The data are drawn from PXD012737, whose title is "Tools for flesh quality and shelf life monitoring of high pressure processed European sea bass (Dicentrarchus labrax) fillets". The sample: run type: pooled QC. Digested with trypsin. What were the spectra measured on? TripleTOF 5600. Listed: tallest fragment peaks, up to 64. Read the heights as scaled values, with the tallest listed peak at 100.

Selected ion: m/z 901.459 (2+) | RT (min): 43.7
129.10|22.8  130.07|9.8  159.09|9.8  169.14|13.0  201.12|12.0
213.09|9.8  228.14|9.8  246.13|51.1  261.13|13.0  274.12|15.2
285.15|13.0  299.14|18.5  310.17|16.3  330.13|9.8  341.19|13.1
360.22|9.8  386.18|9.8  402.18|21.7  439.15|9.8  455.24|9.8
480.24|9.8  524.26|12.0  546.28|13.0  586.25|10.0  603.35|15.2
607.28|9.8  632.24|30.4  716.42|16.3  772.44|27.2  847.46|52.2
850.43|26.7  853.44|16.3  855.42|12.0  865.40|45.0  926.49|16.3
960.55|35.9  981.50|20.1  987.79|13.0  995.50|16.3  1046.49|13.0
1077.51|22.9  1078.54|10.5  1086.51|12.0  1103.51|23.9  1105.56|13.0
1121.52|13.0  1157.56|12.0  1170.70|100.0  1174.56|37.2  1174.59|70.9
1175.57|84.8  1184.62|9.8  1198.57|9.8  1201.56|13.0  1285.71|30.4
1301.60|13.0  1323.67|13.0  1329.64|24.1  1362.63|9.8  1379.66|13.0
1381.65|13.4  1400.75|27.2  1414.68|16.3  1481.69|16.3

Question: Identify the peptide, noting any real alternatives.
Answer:
  C(pam)VQDDPLIMLALNSAK (confidence 0.99)

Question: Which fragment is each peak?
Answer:
- y1-H2O, 129.10
- y2-NH3, 201.12
- a2, 246.13
- b2, 274.12
- b3, 402.18
- y6, 603.35
- b5, 632.24
- y7, 716.42
- y8, 847.46
- y9, 960.55
- b9, 1086.51
- y11, 1170.70
- y12, 1285.71
- y13, 1400.75

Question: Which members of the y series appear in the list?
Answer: y6, y7, y8, y9, y11, y12 and y13.

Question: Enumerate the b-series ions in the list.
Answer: b2, b3, b5 and b9.